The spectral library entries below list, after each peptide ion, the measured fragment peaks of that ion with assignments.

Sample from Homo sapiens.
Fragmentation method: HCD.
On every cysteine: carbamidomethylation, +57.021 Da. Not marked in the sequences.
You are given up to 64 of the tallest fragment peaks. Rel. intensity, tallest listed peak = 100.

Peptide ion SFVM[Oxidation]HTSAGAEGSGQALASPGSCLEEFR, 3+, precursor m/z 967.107
<peaks>
[151.72]=5
[175.12]=13 "y1"
[192.36]=5
[218.13]=6
[229.81]=5
[257.13]=8 "internal GQA"
[286.07]=5
[322.19]=13 "y2"
[331.13]=5 "internal EGSG"
[344.75]=5
[401.22]=5
[498.65]=5
[538.61]=5
[547.75]=24 "y9++"
[580.28]=5 "y4"
[590.74]=5
[665.31]=5
[668.29]=8 "b14++"
[676.80]=5
[690.76]=5
[707.48]=5
[719.32]=9 "b6"
[741.07]=6
[767.83]=25 "b16++"
[775.99]=6
[819.20]=5
[840.48]=11
[876.04]=6
[877.40]=7 "b8"
[909.75]=5
[918.89]=6
[920.39]=6
[934.96]=7
[941.45]=8 "b10-CH4SO"
[987.81]=7
[997.45]=16 "y8"
[1005.46]=14 "b10"
[1012.82]=5
[1056.59]=6
[1060.26]=5
[1094.50]=100 "y9"
[1134.50]=10 "b11"
[1143.12]=5
[1171.62]=8
[1181.53]=65 "y10"
[1250.56]=5
[1252.56]=49 "y11"
[1253.59]=15
[1271.57]=5 "b14-CH4SO"
[1276.54]=6
[1335.59]=9 "b14"
[1365.66]=23 "y12"
[1366.68]=8
[1436.71]=12 "y13"
[1462.00]=6
[1463.65]=9 "b15"
[1490.75]=7
[1491.71]=6
[1508.58]=6
[1517.79]=8
[1518.78]=11
[1597.77]=6
[1622.00]=6
[1727.87]=5
</peaks>
Assignment confidence: 99%